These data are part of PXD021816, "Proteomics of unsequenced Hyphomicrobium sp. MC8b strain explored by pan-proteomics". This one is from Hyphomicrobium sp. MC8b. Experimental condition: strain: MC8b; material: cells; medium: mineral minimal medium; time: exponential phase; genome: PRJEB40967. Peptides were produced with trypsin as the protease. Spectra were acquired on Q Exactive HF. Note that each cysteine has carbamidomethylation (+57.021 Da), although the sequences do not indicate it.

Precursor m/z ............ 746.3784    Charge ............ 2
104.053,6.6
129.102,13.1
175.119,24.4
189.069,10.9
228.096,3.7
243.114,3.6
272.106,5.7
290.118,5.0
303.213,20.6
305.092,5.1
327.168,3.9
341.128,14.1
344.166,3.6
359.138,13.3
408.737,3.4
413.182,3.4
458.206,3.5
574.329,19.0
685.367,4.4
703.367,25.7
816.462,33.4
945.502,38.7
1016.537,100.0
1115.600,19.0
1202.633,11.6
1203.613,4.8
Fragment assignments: none
Top candidate: no confident match